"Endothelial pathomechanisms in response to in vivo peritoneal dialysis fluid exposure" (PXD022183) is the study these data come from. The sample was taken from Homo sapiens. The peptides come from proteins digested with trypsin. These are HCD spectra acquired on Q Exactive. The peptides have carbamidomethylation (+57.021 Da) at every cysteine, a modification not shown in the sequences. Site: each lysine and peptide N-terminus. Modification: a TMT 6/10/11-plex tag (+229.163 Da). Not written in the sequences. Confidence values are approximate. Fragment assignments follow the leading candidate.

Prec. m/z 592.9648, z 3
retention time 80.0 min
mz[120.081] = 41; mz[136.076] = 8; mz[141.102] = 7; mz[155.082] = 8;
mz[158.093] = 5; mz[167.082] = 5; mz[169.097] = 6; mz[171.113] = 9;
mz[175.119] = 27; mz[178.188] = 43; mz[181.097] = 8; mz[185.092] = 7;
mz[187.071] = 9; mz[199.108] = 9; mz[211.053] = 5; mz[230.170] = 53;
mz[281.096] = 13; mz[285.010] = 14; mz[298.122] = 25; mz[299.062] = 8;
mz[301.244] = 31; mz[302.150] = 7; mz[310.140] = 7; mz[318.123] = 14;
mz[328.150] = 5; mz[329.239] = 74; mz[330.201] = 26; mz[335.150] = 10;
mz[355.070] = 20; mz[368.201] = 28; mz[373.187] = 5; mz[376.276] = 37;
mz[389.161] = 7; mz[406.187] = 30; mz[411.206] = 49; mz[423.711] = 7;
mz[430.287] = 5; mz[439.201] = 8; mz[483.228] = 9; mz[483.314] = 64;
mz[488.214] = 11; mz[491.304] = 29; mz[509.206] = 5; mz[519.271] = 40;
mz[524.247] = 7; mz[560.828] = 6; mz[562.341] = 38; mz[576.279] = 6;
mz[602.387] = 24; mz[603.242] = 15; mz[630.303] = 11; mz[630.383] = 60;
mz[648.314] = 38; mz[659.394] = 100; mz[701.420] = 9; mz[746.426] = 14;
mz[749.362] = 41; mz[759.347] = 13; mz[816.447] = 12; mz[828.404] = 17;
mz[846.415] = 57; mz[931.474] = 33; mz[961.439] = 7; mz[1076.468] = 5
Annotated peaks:
ion	m/z
imm F	120.081
int. PG	155.082
y1-NH3+	158.093
int. PT-CO	171.113
y1+	175.119
int. PT-H2O	181.097
int. AD	187.071
int. PT	199.108
whole tag	230.170
a1+	301.244
int. PGF	302.150
int. PTE-H2O	310.140
y2-NH3+	318.123
int. PTE	328.150
b1+	329.239
y2+	335.150
int. PGFA	373.187
y3-NH3+	389.161
y3+	406.187
y7++	423.711
b3+	483.314
int. PGFAD	488.214
y4+	519.271
a4+	602.387
int. PGFADD	603.242
y5-H2O+	630.303
b4+	630.383
y5+	648.314
b5+	701.420
y6+	749.362
b6+	816.447
y7-H2O+	828.404
y7+	846.415
b7+	931.474
y8+	961.439
y9+	1076.468
Best match: VPGFADDPTELACR
Est. probability: 99%
Mods: only the fixed ones
Formula: C74[13C]4H122N19[15N]O25S
Calculated monoisotopic mass: 1775.8715 Da
Mass error: +0.6 ppm
Backbone bonds with an ion: 12 of 13
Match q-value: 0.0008
Protein match: Prostaglandin F2 receptor negative regulator (PTGFRN, Q9P2B2)
Protein positions: 417-430
Protein's organism: Homo sapiens
Residues whose order the peaks leave open: P2-G3